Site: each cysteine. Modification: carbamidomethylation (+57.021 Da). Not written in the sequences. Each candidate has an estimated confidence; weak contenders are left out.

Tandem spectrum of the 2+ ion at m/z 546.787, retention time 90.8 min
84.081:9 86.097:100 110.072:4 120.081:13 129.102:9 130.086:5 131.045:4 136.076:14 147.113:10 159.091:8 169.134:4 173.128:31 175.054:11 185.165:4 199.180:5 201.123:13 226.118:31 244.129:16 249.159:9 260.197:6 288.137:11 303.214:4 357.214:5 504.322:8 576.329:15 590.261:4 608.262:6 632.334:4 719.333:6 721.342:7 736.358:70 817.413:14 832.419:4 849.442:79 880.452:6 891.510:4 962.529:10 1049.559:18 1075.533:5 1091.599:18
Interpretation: [Carbamyl]-SILCCLRK [85%]
Formula: C44H81N15O13S2 | Theoretical neutral mass: 1091.5580 Da | Intensity explained: 62%
Labelled peaks: 86.097 immonium L/I | 849.442 y6 | 736.358 y5 | 226.118 b2-18 | 244.129 b2 | 576.329 y4 | 962.529 y7 | 147.113 y1 | 84.081 immonium K-17 | 129.102 y1-18 | 719.333 y5-17 | 130.086 y1-17 | 357.214 b3 | 131.045 b1 | 832.419 y6-17 | 303.214 y2

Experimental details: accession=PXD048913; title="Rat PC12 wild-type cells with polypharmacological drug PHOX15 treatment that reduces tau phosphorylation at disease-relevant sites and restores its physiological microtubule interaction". Sample from Rattus norvegicus. NGF-differentiated PC12 cells were lysed in 8 M urea, reduced, alkylated and digested with trypsin/Lys-C; phosphopeptides were enriched with TiO2. Nano-LC on a PepMap C18 column, 180 min gradient, Q Exactive, label-free quantification. The sample was digested using trypsin. Acquired on Q Exactive.